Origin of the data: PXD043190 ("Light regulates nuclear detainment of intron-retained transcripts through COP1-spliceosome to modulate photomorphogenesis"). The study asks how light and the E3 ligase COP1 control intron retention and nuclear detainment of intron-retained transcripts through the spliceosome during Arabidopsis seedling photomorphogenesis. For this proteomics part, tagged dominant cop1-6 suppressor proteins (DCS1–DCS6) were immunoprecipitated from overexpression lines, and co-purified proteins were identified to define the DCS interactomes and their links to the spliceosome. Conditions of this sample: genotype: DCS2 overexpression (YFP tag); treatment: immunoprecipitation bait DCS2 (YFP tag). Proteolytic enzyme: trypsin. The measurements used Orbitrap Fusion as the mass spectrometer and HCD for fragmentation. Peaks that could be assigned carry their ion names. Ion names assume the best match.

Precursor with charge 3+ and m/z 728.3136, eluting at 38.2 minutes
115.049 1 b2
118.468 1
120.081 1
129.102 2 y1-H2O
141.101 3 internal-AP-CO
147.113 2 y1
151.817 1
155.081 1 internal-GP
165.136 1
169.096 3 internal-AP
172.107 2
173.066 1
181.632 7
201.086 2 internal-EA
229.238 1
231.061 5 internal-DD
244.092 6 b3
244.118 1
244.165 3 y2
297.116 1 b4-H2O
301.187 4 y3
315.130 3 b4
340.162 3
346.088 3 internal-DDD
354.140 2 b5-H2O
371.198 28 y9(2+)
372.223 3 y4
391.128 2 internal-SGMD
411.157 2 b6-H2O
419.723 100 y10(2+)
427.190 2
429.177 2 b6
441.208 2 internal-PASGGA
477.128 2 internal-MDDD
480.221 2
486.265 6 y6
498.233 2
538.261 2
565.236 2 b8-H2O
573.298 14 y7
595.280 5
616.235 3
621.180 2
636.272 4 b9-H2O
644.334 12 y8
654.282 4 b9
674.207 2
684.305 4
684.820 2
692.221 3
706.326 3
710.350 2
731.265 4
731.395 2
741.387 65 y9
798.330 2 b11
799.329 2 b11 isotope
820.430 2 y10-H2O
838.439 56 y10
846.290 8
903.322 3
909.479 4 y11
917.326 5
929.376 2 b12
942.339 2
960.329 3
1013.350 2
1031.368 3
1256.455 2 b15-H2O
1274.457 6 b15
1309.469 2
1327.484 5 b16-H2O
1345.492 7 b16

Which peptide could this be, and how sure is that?
GGEAGGPGASGMDDDAPPASGGAGPK [0.99]

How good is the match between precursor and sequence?
Computed m/z 728.3150, giving -2.0 ppm error.

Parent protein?
Heat shock 70 kDa protein 1 (HSP70-1, P22953), residues 621 to 646 (other genes whose proteins hold it: 1).

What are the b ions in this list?
b2, b3, b4, b6, b9, b11, b12, b15 and b16.